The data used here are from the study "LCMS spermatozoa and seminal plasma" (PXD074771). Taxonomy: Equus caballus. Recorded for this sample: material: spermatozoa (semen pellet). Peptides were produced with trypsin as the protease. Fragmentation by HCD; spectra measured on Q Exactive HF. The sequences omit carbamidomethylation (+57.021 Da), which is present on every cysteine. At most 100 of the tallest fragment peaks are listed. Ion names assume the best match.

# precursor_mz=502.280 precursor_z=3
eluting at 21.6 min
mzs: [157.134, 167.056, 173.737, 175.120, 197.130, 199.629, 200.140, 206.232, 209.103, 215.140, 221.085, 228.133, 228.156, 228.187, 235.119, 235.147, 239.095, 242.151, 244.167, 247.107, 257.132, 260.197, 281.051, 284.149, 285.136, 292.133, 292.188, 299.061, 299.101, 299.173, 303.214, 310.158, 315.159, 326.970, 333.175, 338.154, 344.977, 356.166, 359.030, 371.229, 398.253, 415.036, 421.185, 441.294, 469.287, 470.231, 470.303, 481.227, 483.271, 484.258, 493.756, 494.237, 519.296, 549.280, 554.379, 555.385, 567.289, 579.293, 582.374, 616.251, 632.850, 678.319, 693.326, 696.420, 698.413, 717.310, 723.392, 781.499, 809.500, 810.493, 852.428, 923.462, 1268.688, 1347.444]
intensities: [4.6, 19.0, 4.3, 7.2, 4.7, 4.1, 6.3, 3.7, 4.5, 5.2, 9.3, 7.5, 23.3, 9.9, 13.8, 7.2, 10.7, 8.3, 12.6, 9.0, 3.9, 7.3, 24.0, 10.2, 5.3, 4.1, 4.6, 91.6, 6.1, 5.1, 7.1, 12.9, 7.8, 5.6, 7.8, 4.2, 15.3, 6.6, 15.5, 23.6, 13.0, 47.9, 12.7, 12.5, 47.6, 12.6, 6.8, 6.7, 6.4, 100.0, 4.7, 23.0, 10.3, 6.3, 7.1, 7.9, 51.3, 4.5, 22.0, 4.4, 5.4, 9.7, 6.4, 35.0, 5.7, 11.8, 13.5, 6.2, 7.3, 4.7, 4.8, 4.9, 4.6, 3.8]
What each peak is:
333.175	y3 +ADK
470.231	y4 +H
567.289	y5 +P
284.149	y5^2
923.462	y8 +NLE
398.253	b3 +RLQ
199.629	b3^2
469.287	b4 +A
235.147	b4^2
582.374	b5 +L
696.420	b6 +N
809.500	b7 +L
549.280	y5-H2O
678.319	y6-H2O
441.294	a4
554.379	a5
299.173	int ALN
421.185	int PHAD
Match: RLQALNLEPHADK - 0.99
Molecular formula: C65H109N21O20
Monoisotopic mass: 1503.8158 Da
Share of listed intensity explained: 28%
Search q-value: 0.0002
Protein: ATP binding cassette subfamily A member 14 (ABCA14, F6UX18)
Organism: Equus caballus